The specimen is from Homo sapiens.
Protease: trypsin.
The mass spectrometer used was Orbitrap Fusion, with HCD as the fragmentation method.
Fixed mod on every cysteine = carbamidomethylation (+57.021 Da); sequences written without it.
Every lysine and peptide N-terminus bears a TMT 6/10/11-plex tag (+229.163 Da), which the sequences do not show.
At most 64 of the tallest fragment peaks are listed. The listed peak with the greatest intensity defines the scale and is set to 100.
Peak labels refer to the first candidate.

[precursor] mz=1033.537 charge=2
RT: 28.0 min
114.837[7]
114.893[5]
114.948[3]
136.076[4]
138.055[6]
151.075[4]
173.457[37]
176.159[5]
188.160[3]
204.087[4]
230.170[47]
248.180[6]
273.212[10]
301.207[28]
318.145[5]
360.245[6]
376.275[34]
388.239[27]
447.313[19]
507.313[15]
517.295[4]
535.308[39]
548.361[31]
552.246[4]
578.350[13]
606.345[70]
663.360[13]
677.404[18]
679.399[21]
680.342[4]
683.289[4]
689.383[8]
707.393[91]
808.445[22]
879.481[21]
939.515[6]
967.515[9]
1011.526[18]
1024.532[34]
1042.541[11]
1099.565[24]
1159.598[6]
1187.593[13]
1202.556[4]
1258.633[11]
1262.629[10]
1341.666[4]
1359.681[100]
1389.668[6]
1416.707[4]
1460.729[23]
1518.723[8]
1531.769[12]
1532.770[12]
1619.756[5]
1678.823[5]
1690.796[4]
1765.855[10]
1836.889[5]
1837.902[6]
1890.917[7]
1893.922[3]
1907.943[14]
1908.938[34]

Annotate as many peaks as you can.
y1 = 376.275 | y2 = 447.313 | y3 = 548.361 | y4 = 677.404 | y5 = 808.445 | y6 = 879.481 | y7 = 1042.541 | y8 = 1099.565 | y9 = 1262.629 | y10 = 1359.681 | y10²⁺ = 680.342 | y11 = 1460.729 | y12 = 1531.769 | y13 = 1678.823 | y14 = 1765.855 | b1 = 301.207 | b2 = 388.239 | b3 = 535.308 | b4 = 606.345 | b5 = 707.393 | b7 = 967.515 | b8 = 1024.532 | b9 = 1187.593 | b10 = 1258.633 | b11 = 1389.668 | b12 = 1518.723 | b13 = 1619.756 | b14 = 1690.796 | y10-H2O = 1341.666 | b3-H2O = 517.295 | b5-H2O = 689.383 | a1 = 273.212 | a2 = 360.245 | a3 = 507.313 | a4 = 578.350 | a5 = 679.399 | a7 = 939.515 | a9 = 1159.598 | int(PYG) = 318.145 | int(PYGYA) = 552.246 | int(PYGYAM) = 683.289 | Imm-Y = 136.076 | tag ion = 230.170 | y12+i = 1532.770

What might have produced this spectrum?
ASFATPYGYAMETAK
Assignment confidence: firm